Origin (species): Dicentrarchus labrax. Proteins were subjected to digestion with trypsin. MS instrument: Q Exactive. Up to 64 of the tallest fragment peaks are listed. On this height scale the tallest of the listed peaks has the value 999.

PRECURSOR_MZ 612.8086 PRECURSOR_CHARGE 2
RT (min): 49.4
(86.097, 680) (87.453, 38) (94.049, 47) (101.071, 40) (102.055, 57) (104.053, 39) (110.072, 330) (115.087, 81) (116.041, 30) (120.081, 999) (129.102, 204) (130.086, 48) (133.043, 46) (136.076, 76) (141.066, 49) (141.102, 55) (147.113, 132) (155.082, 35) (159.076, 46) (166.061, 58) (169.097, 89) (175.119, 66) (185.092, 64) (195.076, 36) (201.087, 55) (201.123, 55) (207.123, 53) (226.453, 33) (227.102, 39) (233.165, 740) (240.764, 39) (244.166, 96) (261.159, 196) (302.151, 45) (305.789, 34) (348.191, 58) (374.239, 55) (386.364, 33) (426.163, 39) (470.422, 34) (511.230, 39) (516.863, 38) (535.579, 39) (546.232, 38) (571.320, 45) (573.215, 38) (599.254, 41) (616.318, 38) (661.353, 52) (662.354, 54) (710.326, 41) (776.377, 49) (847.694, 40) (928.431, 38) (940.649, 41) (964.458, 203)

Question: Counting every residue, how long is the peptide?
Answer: It has 11 residues.

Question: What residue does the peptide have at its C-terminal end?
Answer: Lysine, i.e. K.

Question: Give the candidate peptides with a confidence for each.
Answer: {"FLSTDGTELNK": "99%"}

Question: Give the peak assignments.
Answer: imm. F at 120.081, a2 at 233.165, imm. L/I at 86.097, y1-H2O at 129.102, b9 at 964.458, b2 at 261.159, y1 at 147.113, b3 at 348.191, imm. E at 102.055, int(LS) at 201.123, y3 at 374.239, y6 at 661.353, y7 at 776.377, int(GT-H2O) at 141.066, y1-NH3 at 130.086, int(GT) at 159.076

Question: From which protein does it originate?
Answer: Cytochrome P450 1A (cyp1a, A0A8C4I822), residues 437 to 447.

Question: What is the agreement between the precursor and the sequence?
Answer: m/z calculated: 612.8090. Resulting error: -0.6 ppm.